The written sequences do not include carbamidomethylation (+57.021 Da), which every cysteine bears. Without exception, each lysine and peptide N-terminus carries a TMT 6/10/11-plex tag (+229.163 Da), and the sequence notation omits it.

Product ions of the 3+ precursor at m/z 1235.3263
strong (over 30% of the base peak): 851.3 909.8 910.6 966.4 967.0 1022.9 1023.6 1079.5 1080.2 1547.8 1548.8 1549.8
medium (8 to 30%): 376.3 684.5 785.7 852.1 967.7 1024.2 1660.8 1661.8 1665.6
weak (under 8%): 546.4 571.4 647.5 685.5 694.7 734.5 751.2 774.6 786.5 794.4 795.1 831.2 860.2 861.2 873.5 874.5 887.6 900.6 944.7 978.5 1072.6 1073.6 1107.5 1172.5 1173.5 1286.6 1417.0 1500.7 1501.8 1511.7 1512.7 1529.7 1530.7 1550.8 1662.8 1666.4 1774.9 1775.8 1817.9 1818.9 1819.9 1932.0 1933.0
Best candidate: VLELPYQGEELSMVILLPDDIEDESTGLK
Probability: 0.90
Modified residues: only the fixed ones
Formula: C160[13C]8H273N33[15N]2O55S
Calculated mass: 3702.9571 Da
Precursor error: -0.0 ppm
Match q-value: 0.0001
Order not fixed by the main ion series: V1-E3, P5-Y6, G8-L11, S12-V14, P18-I21, D23-E24, G27-L28
Ion assignments: 376.3 y_1; 546.4 y_3; 647.5 y_4; 734.5 y_5; 978.5 y_7; 1107.5 y_8; 1547.8 y_12; 774.6 y_12++; 1660.8 y_13; 831.2 y_13++; 887.6 y_14++; 571.4 b_3; 684.5 b_4; 944.7 b_6; 1072.6 b_7; 1500.7 b_11; 1817.9 b_14; 909.8 b_14++; 966.4 b_15++; 1022.9 b_16++; 1079.5 b_17++; 1530.7 y_12-NH3; 1501.8 y_25-H2O++; 785.7 b_12-H2O++; 900.6 b_14-H2O++; 685.5 b_4 13C; 1073.6 b_7 13C; 1548.8 y_12 13C

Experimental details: The sample was taken from Homo sapiens. Sample conditions: fraction: 5. Protein cleavage by trypsin. The instrument was Orbitrap Fusion Lumos, and the fragmentation method was CID. Fragment masses are of low resolution, good to about 0.5 m/z.